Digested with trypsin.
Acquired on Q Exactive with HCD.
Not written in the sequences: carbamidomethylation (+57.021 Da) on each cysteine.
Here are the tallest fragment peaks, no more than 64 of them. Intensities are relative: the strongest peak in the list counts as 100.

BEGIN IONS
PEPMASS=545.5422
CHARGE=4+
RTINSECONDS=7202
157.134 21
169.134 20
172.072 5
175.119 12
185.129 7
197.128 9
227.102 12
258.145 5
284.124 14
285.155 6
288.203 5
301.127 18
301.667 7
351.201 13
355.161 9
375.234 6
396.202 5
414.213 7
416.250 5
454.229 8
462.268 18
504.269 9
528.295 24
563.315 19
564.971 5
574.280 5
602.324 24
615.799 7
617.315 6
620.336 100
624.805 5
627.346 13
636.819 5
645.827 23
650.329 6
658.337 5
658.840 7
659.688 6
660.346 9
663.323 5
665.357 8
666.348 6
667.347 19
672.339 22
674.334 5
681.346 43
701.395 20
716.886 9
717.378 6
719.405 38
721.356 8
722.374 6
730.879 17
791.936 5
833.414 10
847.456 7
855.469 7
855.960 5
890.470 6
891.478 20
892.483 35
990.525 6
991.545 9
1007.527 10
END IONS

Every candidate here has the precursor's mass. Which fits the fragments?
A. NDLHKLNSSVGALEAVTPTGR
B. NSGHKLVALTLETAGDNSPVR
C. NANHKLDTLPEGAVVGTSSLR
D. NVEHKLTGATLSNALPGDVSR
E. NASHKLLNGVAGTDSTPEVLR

Chosen: C (NANHKLDTLPEGAVVGTSSLR).

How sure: almost certain
Assigned peaks: 175.12 (y1), 288.20 (y2), 375.23 (y3), 462.27 (y4), 563.32 (y5), 620.34 (y6), 719.41 (y7), 627.35 (y18+++), 665.36 (y19+++), 1007.53 (b9), 504.27 (b9++), 617.32 (b11++), 645.83 (b12++), 681.35 (b13++), 730.88 (b14++), 602.32 (y6-H2O), 301.67 (y6-H2O++), 701.40 (y7-H2O), 351.20 (y7-H2O++), 636.82 (b12-H2O++), 672.34 (b13-H2O++), 227.10 (int(PE)), 258.15 (int(VGT)), 284.12 (int(PEG)), 355.16 (int(PEGA)), 454.23 (int(PEGAV))